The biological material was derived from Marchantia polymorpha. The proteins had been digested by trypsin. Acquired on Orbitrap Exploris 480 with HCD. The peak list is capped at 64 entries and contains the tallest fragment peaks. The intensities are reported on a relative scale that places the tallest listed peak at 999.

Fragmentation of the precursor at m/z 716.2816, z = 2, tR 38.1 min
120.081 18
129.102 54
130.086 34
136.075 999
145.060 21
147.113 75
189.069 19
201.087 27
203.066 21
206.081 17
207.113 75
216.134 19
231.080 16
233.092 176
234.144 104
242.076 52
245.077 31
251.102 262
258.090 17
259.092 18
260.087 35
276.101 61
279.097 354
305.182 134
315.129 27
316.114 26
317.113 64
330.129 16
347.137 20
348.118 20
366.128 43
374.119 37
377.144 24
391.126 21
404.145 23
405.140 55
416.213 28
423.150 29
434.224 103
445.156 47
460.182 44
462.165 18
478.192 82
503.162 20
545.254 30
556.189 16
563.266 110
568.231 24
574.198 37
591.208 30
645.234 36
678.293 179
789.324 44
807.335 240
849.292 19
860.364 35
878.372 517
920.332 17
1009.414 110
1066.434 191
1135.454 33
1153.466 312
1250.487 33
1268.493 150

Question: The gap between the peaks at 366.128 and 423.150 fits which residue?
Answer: A gap of 57.022 fits glycine (G), residue mass 57.021.

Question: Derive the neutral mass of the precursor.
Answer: By the relation M = (m/z − 1.00728) × 2, M is 1430.549 Da.

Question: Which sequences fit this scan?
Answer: YDSGMAEDEEASK, very high, 99%

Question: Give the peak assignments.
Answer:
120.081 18 unassigned
129.102 54 y1-H2O
130.086 34 y1-NH3
136.075 999 immonium Y
145.060 21 internal-SG
147.113 75 y1
189.069 19 internal-GM
201.087 27 internal-AE
203.066 21 internal-DS
206.081 17 unassigned
207.113 75 unassigned
216.134 19 y2-H2O
231.080 16 unassigned
233.092 176 unassigned
234.144 104 y2
242.076 52 internal-DSG-H2O
245.077 31 internal-ED
251.102 262 a2
258.090 17 internal-SGM-H2O
259.092 18 internal-EE
260.087 35 internal-DSG
276.101 61 internal-SGM
279.097 354 b2
305.182 134 y3
315.129 27 unassigned
316.114 26 internal-AED
317.113 64 unassigned
330.129 16 internal-EEA
347.137 20 internal-SGMA
348.118 20 b3-H2O
366.128 43 b3
374.119 37 internal-EDE
377.144 24 unassigned
391.126 21 internal-DSGM
404.145 23 unassigned
405.140 55 b4-H2O
416.213 28 y4-H2O
423.150 29 b4
434.224 103 y4
445.156 47 internal-AEDE
460.182 44 unassigned
462.165 18 unassigned
478.192 82 unassigned
503.162 20 internal-EDEE
545.254 30 y5-H2O
556.189 16 unassigned
563.266 110 y5
568.231 24 y11-H2O++
574.198 37 unassigned
591.208 30 unassigned
645.234 36 unassigned
678.293 179 y6
789.324 44 y7-H2O
807.335 240 y7
849.292 19 unassigned
860.364 35 y8-H2O
878.372 517 y8
920.332 17 unassigned
1009.414 110 y9
1066.434 191 y10
1135.454 33 y11-H2O
1153.466 312 y11
1250.487 33 y12-H2O
1268.493 150 y12